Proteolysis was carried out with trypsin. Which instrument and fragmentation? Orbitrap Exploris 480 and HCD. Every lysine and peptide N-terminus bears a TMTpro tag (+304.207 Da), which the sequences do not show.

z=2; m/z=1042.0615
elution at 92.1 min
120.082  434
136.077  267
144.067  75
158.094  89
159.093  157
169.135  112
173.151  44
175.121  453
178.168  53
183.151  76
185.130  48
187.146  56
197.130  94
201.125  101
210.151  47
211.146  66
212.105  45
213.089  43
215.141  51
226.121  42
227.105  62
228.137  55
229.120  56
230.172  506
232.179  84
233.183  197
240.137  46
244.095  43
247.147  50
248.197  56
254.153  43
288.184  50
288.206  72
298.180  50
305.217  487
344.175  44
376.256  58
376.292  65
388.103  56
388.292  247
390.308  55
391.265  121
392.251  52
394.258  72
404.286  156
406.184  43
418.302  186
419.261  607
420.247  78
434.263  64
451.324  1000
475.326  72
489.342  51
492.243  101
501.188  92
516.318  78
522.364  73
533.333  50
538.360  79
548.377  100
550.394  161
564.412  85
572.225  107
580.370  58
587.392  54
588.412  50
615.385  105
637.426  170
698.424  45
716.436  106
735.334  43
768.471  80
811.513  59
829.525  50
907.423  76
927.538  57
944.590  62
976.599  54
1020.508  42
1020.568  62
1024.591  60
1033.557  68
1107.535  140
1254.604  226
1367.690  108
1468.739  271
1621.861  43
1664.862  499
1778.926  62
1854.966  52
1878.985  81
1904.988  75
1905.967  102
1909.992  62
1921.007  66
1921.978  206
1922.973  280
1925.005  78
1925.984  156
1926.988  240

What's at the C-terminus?
Residue: arginine (R).

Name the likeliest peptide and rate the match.
NPVTIFSLATNEMWR
ID confidence: confident

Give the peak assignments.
[(175.121, "y1 +R"), (492.243, "y3 +MW"), (735.334, "y5 +NE"), (907.423, "y7 +AT"), (1020.508, "y8 +L"), (1107.535, "y9 +S"), (1254.604, "y10 +F"), (1367.690, "y11 +I"), (1468.739, "y12 +T"), (1664.862, "y14 +PV"), (419.261, "b1 +N"), (516.318, "b2 +P"), (615.385, "b3 +V"), (716.436, "b4 +T"), (829.525, "b5 +I"), (158.094, "y1-NH3"), (344.175, "y2-NH3"), (698.424, "b4-H2O"), (811.513, "b5-H2O"), (391.265, "a1"), (587.392, "a3"), (1033.557, "parent-NH3^2+"), (298.180, "PVT internal"), (120.082, "imm. F"), (159.093, "imm. W"), (305.217, "whole tag")]

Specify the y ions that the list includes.
y1, y3, y5, y7, y8, y9, y10, y11, y12 and y14.

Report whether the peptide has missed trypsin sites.
There are none.